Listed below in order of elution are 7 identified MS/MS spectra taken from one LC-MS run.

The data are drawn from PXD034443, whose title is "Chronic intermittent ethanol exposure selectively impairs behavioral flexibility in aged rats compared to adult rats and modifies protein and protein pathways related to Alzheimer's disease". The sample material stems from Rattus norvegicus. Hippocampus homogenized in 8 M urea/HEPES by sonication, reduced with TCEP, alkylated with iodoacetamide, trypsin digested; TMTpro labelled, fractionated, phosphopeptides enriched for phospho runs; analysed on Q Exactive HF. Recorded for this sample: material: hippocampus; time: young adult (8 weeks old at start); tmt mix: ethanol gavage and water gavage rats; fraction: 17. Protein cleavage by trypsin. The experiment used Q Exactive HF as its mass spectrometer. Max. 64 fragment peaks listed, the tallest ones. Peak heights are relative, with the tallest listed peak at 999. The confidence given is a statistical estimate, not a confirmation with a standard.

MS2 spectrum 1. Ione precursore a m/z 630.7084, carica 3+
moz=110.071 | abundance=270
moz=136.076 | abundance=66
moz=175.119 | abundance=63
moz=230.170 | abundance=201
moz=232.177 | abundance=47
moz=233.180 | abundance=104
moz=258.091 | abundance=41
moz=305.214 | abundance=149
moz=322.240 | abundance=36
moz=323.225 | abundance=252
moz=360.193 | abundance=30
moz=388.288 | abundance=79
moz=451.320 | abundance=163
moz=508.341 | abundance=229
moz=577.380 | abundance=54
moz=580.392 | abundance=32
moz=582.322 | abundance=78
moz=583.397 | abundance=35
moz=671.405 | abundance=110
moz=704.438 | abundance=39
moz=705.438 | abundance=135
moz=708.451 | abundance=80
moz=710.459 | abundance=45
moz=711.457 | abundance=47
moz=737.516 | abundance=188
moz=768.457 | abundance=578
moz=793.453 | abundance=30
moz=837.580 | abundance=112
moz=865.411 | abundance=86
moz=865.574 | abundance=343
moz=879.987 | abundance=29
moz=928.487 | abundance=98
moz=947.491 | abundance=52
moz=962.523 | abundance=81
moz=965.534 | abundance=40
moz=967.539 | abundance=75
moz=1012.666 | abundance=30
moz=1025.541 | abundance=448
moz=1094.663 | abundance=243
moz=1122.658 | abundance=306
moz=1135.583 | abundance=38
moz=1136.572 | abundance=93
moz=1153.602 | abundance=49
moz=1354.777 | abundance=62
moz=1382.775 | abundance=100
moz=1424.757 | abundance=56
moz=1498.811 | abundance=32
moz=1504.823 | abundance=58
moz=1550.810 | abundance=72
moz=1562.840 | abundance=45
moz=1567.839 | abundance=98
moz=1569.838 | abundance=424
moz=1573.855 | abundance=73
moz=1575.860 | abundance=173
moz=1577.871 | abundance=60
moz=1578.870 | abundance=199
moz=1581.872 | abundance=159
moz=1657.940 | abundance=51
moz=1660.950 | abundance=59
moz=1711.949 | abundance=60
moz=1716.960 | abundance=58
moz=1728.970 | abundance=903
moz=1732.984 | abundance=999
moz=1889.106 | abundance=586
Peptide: [+304.2071]-K[+304.2071]QPC[+57.0215]PYGK[+304.2071] (almost certain, 99%)
Modified residues: a TMTpro tag on the N-terminus, a TMTpro tag on K1, carbamidomethylation on C4 and a TMTpro tag on K8
Molecular formula: C67[13C]21H143N15[15N]6O21S
Matched intensity: 35%
Neutral mass: 1889.103 Da
Matched peaks:
136.076	Y immonium
305.214	cleaved tag
451.320	y1
508.341	y2
671.405	y3
737.516	b1
768.457	y4
837.580	a2
865.574	b2
928.487	y5
1025.541	y6
1094.663	a4
1122.658	b4
1136.572	y7-NH3
1153.602	y7
1354.777	a6
1382.775	b6

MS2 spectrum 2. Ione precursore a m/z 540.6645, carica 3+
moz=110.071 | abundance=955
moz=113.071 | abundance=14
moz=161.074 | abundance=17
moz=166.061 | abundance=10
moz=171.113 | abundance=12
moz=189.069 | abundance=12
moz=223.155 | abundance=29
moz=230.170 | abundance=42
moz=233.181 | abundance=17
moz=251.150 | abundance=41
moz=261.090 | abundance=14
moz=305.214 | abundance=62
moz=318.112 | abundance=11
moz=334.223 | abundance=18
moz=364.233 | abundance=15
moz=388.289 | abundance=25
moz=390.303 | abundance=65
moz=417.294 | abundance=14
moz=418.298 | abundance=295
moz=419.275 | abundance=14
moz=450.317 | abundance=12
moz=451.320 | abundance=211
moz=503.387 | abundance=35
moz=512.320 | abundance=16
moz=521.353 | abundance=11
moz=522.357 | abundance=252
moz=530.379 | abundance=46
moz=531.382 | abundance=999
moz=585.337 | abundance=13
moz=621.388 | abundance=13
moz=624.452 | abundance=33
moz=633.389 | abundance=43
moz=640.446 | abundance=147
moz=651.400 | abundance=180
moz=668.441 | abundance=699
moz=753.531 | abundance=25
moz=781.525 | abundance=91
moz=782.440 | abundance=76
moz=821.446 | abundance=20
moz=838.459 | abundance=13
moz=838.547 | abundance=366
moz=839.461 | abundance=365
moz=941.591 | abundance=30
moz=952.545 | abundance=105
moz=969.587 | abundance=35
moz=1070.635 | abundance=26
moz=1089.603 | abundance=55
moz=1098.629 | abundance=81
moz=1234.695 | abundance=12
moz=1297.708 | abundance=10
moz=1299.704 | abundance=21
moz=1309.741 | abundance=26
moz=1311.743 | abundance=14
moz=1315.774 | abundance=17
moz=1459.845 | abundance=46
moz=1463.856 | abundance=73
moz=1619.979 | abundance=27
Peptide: [+304.2071]-ILHLGMEAK[+304.2071] (almost certain, 99%)
Modified residues: a TMTpro tag on the N-terminus and a TMTpro tag on K9
Molecular formula: C61[13C]14H128N14[15N]4O18S
Matched intensity: 91%
Neutral mass: 1618.972 Da
Matched peaks:
110.071	H immonium
161.074	internal-GM-CO
171.113	internal-LG
189.069	internal-GM
223.155	internal-LH-CO
251.150	internal-LH
261.090	internal-ME
305.214	cleaved tag
318.112	internal-GME
364.233	internal-LHL
390.303	a1
418.298	b1
451.320	y1
503.387	a2
522.357	y2
531.382	b2
585.337	b8^2
633.389	y3-H2O
640.446	a3
651.400	y3
668.441	b3
753.531	a4
781.525	b4
782.440	y4
821.446	y5-H2O
838.547	b5
839.461	y5
941.591	a6
952.545	y6
969.587	b6
1070.635	a7
1089.603	y7
1098.629	b7
1619.979	p

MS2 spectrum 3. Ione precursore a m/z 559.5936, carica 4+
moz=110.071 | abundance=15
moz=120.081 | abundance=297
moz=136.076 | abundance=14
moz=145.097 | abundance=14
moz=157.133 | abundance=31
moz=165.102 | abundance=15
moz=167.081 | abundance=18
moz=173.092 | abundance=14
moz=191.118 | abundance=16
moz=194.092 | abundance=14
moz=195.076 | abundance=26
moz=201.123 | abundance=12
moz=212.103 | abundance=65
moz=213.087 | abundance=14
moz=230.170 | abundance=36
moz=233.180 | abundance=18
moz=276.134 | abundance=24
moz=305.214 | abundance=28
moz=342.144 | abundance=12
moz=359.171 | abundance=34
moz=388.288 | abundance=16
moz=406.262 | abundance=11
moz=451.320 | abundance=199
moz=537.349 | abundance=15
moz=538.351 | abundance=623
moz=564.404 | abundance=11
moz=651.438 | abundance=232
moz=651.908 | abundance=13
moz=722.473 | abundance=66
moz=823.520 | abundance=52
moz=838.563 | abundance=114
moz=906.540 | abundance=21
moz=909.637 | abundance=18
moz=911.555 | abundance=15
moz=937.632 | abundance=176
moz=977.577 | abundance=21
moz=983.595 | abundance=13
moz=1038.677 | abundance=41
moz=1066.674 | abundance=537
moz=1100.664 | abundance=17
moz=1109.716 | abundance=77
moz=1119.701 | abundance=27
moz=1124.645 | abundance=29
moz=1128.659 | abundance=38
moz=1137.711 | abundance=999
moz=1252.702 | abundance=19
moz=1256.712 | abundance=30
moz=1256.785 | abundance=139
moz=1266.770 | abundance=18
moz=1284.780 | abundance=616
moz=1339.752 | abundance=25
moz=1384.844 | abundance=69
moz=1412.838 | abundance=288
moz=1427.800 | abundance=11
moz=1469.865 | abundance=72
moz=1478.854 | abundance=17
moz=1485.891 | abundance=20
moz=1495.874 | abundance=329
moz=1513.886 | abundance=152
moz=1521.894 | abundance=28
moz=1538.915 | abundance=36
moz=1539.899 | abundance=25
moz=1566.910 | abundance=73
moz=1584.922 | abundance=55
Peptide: [+304.2071]-TK[+304.2071]VEAFQTAISK[+304.2071] (almost certain, 99%)
Modified residues: a TMTpro tag on the N-terminus, a TMTpro tag on K2 and a TMTpro tag on K12
Molecular formula: C83[13C]21H174N18[15N]6O28
Matched intensity: 87%
Neutral mass: 2234.345 Da
Matched peaks:
120.081	F immonium
145.097	internal-TA-CO
173.092	internal-TA
201.123	internal-IS
276.134	internal-FQ
305.214	cleaved tag
406.262	b1
451.320	y1
538.351	y2
651.438	y3
722.473	y4
823.520	y5
838.563	b2
906.540	y11-H2O^2
909.637	a3
937.632	b3
1038.677	a4
1066.674	b4
1109.716	a5
1119.701	b5-H2O
1137.711	b5
1256.785	a6
1266.770	b6-H2O
1284.780	b6
1384.844	a7
1412.838	b7
1485.891	a8
1495.874	b8-H2O
1513.886	b8
1566.910	b9-H2O
1584.922	b9

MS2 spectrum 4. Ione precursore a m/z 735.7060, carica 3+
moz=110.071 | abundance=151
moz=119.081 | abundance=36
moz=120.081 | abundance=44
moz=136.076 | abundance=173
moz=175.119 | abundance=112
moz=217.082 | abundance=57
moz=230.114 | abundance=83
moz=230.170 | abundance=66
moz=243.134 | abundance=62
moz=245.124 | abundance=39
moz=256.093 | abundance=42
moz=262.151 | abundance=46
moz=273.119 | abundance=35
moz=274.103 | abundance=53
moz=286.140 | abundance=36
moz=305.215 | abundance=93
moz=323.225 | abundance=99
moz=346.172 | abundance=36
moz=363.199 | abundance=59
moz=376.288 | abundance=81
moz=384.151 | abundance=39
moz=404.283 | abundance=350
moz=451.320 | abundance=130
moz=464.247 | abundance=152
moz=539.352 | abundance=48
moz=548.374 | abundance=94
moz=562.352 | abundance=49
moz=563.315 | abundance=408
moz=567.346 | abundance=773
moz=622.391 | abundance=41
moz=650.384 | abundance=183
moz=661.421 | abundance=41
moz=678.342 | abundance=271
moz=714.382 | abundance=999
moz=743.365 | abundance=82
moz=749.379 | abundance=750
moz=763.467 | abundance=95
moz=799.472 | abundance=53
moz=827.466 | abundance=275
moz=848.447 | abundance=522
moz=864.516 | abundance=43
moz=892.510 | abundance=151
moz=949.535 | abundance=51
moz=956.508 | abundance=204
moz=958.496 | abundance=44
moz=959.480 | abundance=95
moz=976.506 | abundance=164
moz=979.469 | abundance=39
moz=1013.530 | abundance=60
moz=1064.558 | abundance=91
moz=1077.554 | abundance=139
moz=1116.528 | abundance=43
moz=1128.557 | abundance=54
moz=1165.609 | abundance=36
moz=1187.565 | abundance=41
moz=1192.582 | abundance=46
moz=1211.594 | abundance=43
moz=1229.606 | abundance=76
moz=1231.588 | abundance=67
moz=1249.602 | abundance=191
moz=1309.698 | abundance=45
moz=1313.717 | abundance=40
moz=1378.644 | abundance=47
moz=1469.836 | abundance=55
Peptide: [+304.2071]-VYM[+15.9949]LEGDTQVADVTTSR (almost certain, 99%)
Modified residues: a TMTpro tag on the N-terminus and oxidation on M3
Molecular formula: C87[13C]7H154N22[15N]2O34S
Matched intensity: 86%
Neutral mass: 2204.096 Da
Matched peaks:
136.076	Y immonium
175.119	y1
217.082	internal-DT
230.114	internal-TQ
243.134	internal-LE
245.124	y2-NH3
256.093	internal-GDT-H2O
262.151	y2
274.103	internal-GDT
286.140	internal-VAD
305.215	cleaved tag
346.172	y3-NH3
363.199	y3
376.288	a1
404.283	b1
464.247	y4
539.352	a2
563.315	y5
567.346	b2
650.384	b3-CH4SO
678.342	y6
714.382	b3
749.379	y7
763.467	b4-CH4SO
799.472	a4
827.466	b4
848.447	y8
892.510	b5-CH4SO
949.535	b6-CH4SO
956.508	b5
958.496	y9-H2O
959.480	y9-NH3
976.506	y9
1013.530	b6
1064.558	b7-CH4SO
1077.554	y10
1128.557	b7
1165.609	b8-CH4SO
1192.582	y11
1211.594	b8-H2O
1229.606	b8
1231.588	y12-H2O
1249.602	y12
1378.644	y13

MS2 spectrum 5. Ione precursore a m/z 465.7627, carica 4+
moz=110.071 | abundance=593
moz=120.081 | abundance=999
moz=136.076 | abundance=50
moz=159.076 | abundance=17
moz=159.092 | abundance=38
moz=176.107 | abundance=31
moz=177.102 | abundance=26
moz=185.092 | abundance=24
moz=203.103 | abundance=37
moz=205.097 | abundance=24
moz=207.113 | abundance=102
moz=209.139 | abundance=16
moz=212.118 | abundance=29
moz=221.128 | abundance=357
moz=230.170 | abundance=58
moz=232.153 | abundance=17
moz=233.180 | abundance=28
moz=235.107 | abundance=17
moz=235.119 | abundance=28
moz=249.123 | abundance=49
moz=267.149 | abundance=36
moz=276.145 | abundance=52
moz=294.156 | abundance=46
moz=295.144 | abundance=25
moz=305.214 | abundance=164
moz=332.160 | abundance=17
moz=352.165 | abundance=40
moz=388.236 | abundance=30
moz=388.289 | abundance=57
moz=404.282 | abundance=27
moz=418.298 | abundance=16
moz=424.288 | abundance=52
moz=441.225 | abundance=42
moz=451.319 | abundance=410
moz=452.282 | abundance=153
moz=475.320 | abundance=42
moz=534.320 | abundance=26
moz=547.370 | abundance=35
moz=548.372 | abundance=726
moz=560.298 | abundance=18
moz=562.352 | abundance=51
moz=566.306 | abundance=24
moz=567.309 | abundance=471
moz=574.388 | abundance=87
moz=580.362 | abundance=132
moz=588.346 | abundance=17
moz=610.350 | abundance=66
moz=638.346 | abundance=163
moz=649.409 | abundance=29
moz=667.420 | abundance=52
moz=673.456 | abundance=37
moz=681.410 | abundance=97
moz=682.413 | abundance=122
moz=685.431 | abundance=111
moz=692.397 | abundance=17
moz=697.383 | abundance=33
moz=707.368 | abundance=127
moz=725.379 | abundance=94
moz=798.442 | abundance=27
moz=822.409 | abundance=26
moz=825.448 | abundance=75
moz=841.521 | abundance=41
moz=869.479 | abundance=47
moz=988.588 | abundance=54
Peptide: [+304.2071]-FDASFFGVHPK[+304.2071] (almost certain, 99%)
Modified residues: a TMTpro tag on the N-terminus and a TMTpro tag on K11
Molecular formula: C77[13C]14H132N16[15N]4O21
Matched intensity: 72%
Neutral mass: 1859.022 Da
Matched peaks:
110.071	H immonium
120.081	F immonium
159.076	internal-AS
177.102	internal-FG-CO
205.097	internal-FG
207.113	internal-SF-CO
235.107	internal-SF
235.119	internal-HP
267.149	internal-FF-CO
294.156	internal-GVH
295.144	internal-FF
305.214	cleaved tag
352.165	internal-FFG
424.288	a1
441.225	internal-FGVH
451.319	y1
452.282	b1
548.372	y2
567.309	b2
610.350	a3
638.346	b3
667.420	y3-H2O
685.431	y3
697.383	a4
707.368	b4-H2O
725.379	b4
841.521	y5
988.588	y6

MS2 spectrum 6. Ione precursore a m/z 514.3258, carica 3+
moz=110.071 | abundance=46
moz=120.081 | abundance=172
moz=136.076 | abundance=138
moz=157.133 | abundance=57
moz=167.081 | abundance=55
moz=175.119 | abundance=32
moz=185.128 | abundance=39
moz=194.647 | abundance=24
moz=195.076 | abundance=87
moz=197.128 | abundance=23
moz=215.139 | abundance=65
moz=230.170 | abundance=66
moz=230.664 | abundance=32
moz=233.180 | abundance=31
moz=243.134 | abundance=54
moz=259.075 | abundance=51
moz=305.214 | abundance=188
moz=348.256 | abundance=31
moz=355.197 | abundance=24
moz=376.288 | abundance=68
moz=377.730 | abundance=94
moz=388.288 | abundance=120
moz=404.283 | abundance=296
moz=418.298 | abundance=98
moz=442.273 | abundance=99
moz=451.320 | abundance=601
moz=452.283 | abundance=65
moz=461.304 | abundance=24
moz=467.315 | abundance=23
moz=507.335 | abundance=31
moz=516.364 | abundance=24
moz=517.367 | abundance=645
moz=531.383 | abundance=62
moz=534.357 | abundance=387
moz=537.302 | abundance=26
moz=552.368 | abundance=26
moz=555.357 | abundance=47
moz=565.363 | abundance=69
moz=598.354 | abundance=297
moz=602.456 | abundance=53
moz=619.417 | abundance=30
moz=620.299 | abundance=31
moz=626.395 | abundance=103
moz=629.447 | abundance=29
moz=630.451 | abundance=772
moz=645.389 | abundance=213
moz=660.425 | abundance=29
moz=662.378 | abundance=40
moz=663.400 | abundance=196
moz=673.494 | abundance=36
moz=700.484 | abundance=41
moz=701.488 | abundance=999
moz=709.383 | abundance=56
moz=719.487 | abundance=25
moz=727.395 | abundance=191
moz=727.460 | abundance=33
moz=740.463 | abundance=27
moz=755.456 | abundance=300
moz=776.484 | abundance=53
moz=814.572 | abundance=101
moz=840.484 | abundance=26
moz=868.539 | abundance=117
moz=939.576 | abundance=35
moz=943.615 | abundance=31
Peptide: [+304.2071]-VLLALEM[+15.9949]K[+304.2071] (almost certain, 99%)
Modified residues: a TMTpro tag on the N-terminus, oxidation on M7 and a TMTpro tag on K8
Molecular formula: C58[13C]14H127N11[15N]4O18S
Matched intensity: 66%
Neutral mass: 1539.956 Da
Matched peaks:
157.133	internal-LA-CO
185.128	internal-LA
215.139	internal-LE-CO
243.134	internal-LE
305.214	cleaved tag
355.197	y3-H2O^2
376.288	a1
404.283	b1
451.320	y1
517.367	b2
534.357	y2-CH4SO
598.354	y2
602.456	a3
630.451	b3
663.400	y3-CH4SO
673.494	a4
701.488	b4
709.383	y3-H2O
727.395	y3
776.484	y4-CH4SO
814.572	b5
840.484	y4
943.615	b6

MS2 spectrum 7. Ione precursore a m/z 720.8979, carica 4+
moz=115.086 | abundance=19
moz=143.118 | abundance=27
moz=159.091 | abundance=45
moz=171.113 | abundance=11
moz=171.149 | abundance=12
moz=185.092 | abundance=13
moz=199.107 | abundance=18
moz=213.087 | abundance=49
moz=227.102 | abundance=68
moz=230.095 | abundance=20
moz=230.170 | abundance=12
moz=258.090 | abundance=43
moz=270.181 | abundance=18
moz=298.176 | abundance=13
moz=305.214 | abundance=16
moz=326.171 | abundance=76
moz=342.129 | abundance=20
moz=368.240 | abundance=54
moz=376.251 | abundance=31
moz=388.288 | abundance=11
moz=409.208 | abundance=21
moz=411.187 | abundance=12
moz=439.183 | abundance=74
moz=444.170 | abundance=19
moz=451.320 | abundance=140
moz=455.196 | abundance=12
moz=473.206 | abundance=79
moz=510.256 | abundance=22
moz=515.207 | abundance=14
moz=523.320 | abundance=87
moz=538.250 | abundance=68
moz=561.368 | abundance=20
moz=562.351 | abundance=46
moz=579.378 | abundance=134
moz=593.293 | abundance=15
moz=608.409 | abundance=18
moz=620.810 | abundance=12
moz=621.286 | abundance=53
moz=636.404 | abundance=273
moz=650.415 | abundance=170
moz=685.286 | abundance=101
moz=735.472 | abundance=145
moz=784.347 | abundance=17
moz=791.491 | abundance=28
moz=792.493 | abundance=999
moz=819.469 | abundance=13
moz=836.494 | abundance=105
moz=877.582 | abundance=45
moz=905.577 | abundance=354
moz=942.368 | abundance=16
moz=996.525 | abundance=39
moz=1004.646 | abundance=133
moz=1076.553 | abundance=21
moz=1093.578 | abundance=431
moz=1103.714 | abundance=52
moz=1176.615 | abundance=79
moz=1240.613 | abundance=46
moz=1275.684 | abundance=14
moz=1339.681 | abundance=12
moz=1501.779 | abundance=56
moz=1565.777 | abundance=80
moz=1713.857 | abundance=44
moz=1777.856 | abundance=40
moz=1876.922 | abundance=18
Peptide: [+304.2071]-AFLVGIVVPDPEVM[+15.9949]PC[+57.0215]WAQK[+304.2071] (almost certain, 99%)
Modified residues: a TMTpro tag on the N-terminus, oxidation on M14, carbamidomethylation on C16 and a TMTpro tag on K20
Molecular formula: C121[13C]14H212N26[15N]4O34S2
Matched intensity: 94%
Neutral mass: 2879.562 Da
Matched peaks:
143.118	internal-GI-CO
159.091	W immonium
171.113	internal-GI
185.092	internal-PD-CO
199.107	internal-PE-CO
213.087	internal-PD
227.102	internal-PE
230.095	internal-PC[+57.0215]-CO
258.090	internal-PC[+57.0215]
270.181	internal-LVG
305.214	cleaved tag
326.171	internal-PEV
342.129	internal-DPE
376.251	b1
409.208	internal-VPDP
439.183	internal-PDPE
444.170	internal-PC[+57.0215]W
451.320	y1
473.206	internal-PEVM[+15.9949]
515.207	internal-PC[+57.0215]WA
523.320	b2
538.250	internal-PDPEV
561.368	y2-H2O
562.351	y2-NH3
579.378	y2
608.409	a3
620.810	y7^2
636.404	b3
650.415	y3
685.286	internal-PDPEVM[+15.9949]
735.472	b4
792.493	b5
819.469	y4-NH3
836.494	y4
877.582	a6
905.577	b6
996.525	y5
1004.646	b7
1076.553	y6-NH3
1093.578	y6
1103.714	b8
1176.615	y7-CH4SO
1240.613	y7
1275.684	y8-CH4SO
1339.681	y8
1501.779	y10-CH4SO
1565.777	y10
1713.857	y12-CH4SO
1777.856	y12
1876.922	y13